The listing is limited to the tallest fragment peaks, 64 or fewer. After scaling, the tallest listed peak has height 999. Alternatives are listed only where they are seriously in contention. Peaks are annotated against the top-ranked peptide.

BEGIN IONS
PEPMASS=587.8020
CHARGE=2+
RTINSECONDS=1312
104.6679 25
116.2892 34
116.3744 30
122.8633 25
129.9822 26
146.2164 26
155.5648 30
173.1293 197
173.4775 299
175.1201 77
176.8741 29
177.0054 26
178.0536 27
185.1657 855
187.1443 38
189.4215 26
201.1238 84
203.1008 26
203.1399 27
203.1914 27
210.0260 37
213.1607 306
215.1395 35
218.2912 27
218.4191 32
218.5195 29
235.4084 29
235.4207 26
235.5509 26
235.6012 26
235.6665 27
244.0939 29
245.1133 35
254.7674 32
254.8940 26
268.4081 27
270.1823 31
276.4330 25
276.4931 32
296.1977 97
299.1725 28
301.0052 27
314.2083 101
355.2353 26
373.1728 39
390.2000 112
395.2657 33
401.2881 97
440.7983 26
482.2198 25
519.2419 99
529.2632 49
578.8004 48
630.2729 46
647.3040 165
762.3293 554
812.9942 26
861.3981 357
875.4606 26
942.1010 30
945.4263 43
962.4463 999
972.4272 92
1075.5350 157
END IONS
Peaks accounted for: 390.2000 -> y3 +NEK, 519.2419 -> y4 +E, 647.3040 -> y5 +Q, 762.3293 -> y6 +D, 861.3981 -> y7 +V, 962.4463 -> y8 +T, 1075.5350 -> y9 +L, 213.1607 -> b2 +VL, 314.2083 -> b3 +T, 373.1728 -> y3-17, 630.2729 -> y5-17, 945.4263 -> y8-17, 529.2632 -> y9-18^2+, 296.1977 -> b3-18, 395.2657 -> b4-18, 185.1657 -> a2, 578.8004 -> precursor-18^2+, 173.1293 -> TV-28 internal, 187.1443 -> LT-28 internal, 201.1238 -> TV internal, 215.1395 -> LT internal, 244.0939 -> DQ internal
Proposed peptides:
- VLTVDQENEK (prob. 99%)
Mods: none
Formula: C49H83N13O20
Theoretical neutral mass: 1173.5877 Da
Mass error: +1.5 ppm
Cleavages seen: 7 of 9
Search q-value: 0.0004
Protein match: Small ribosomal subunit protein bS1 (rpsA, Q726F8)
Observed mass: 1173.589 Da

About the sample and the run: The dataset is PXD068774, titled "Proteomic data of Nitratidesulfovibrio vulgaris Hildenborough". The analysed material came from Nitratidesulfovibrio vulgaris str. Hildenborough. Recorded for this sample: strain: Hildenborough DSM 644; material: whole cell pellet; treatment: no sulfamethoxazole; dose: 0 µM; medium: hydrogen, acetate, sulfate; time: day 31, late stationary phase; extract: tryptic digest of crude extract. Cleavage enzyme: trypsin. Data were collected with HCD fragmentation on Orbitrap Fusion.